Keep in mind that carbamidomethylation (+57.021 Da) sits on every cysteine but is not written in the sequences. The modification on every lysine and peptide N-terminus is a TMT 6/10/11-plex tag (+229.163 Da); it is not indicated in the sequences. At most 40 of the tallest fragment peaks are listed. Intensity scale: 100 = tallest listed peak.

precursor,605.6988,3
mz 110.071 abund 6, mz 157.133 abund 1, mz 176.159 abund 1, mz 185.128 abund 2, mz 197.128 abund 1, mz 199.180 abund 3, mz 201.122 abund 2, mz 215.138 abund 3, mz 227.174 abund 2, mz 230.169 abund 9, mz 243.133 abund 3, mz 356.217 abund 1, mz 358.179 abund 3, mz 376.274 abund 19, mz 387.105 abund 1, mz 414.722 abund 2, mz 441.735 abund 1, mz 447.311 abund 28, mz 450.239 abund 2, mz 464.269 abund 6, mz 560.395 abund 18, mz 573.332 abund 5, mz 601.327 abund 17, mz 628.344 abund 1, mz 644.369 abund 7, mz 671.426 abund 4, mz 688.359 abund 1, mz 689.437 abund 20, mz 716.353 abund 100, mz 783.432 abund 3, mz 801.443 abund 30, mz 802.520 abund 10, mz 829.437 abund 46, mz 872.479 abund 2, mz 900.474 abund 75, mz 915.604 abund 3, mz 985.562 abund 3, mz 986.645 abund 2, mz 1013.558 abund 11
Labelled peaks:
376.274	y1
447.311	y2
560.395	y3
689.437	y4
802.520	y5
915.604	y6
986.645	y7
464.269	b2
601.327	b3
716.353	b4
829.437	b5
900.474	b6
1013.558	b7
628.344	b9++
671.426	y4-H2O
441.735	b6-H2O++
573.332	a3
688.359	a4
801.443	a5
872.479	a6
985.562	a7
157.133	internal-IA-CO
185.128	internal-IA
199.180	internal-LI-CO
215.138	internal-IE-CO
227.174	internal-LI
243.133	internal-IE
356.217	internal-LIE
110.071	H immonium
230.169	cleaved tag
Top candidate: YAHDIALIELAK (99%)
Mods: only the fixed ones
Elemental formula: C79[13C]8H141N17[15N]2O22
Error: +2.1 ppm
Share of listed intensity explained: 95%
From protein: Peptidase S1 domain-containing protein (NEMVEDRAFT_v1g229125, A7S0M2)
Residues: 72-83
Protein's organism: Nematostella vectensis
Order not fixed by the main ion series: Y1-A2

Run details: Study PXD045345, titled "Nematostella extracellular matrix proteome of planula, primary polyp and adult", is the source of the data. Sample species: Nematostella vectensis. The sample: material: decellularized mesoglea (extracellular matrix). The peptides result from digestion with trypsin. Measurements were performed with Q Exactive as the instrument.